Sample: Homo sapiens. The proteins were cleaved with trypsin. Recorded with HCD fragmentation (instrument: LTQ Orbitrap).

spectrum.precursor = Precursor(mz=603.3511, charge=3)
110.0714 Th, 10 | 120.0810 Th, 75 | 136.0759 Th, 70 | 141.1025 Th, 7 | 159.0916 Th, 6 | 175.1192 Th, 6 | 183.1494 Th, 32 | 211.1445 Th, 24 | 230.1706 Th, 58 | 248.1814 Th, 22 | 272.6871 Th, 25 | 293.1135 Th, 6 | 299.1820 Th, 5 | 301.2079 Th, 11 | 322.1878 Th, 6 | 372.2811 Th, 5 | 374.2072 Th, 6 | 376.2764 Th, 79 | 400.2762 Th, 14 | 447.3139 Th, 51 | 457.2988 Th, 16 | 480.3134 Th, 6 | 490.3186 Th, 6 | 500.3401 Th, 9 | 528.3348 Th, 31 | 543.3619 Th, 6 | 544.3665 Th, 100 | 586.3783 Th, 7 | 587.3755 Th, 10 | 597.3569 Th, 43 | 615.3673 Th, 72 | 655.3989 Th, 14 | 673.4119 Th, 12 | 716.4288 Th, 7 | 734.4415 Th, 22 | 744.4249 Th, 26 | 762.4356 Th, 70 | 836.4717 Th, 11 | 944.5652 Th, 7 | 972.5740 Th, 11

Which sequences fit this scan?
(tmt)-AVGASFPLYEPAK(tmt)
ID confidence: very high
Close rivals: n/a

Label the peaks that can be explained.
376.2764 = y1+; 447.3139 = y2+; 544.3665 = y3+; 272.6871 = y3++; 673.4119 = y4+; 836.4717 = y5+; 301.2079 = b1+; 400.2762 = b2+; 457.2988 = b3+; 528.3348 = b4+; 615.3673 = b5+; 762.4356 = b6+; 972.5740 = b8+; 655.3989 = y4-H2O+; 744.4249 = b6-H2O+; 372.2811 = a2+; 500.3401 = a4+; 587.3755 = a5+; 734.4415 = a6+; 183.1494 = internal PL-CO; 211.1445 = internal PL; 293.1135 = internal YE; 374.2072 = internal PLY; 120.0810 = immonium F; 136.0759 = immonium Y; 230.1706 = intact tag

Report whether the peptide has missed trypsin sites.
No.

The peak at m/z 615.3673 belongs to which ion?
What appears at m/z 615.3673 is b5+, namely the first 5 residues (AVGAS), charge 1+.

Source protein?
Proliferation marker protein Ki-67 (MKI67, P46013), residues 332 to 344.

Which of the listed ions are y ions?
y1, y2, y3, y4 and y5.